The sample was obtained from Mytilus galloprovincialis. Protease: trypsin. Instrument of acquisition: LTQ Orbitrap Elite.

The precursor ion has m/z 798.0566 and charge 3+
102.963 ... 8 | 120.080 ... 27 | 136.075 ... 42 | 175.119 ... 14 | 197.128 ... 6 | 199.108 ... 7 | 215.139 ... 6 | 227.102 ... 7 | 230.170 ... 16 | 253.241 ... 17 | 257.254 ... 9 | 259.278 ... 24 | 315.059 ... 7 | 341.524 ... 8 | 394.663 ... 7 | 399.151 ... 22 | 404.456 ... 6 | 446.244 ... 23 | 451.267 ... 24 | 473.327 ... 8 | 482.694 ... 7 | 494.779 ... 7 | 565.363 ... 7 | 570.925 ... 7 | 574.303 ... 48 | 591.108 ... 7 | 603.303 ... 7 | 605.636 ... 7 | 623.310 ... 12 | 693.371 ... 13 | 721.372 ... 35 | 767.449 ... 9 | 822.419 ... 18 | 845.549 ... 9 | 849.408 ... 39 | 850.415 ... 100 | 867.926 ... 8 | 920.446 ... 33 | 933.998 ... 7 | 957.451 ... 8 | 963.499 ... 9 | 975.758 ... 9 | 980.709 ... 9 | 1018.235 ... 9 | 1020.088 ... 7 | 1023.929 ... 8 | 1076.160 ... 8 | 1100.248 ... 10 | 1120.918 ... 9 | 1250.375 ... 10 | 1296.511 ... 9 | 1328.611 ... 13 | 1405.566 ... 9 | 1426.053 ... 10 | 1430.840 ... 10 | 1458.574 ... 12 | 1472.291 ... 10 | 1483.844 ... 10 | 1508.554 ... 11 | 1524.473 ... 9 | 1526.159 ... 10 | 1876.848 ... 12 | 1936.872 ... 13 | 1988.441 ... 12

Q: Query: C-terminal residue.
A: Arginine [R].

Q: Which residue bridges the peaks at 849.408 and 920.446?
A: Difference 71.038, in line with alanine (A) (residue mass 71.037).

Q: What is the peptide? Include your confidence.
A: {"(+229.16)-TDQFEITGSTYAPEGDIYR": "very strong"}

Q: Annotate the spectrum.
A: 175.119 [y(1)+] | 451.267 [y(3)+] | 623.310 [y(5)+] | 849.408 [y(7)+] | 920.446 [y(8)+] | 1328.611 [y(12)+] | 446.244 [b(2)+] | 574.303 [b(3)+] | 721.372 [b(4)+] | 850.415 [b(5)+] | 963.499 [b(6)+] | 693.371 [a(4)+] | 822.419 [a(5)+] | 197.128 [int. IT-H2O] | 199.108 [int. PE-CO] | 215.139 [int. IT] | 227.102 [int. PE] | 399.151 [int. PEGD] | 120.080 [F immonium] | 136.075 [Y immonium] | 230.170 [intact tag]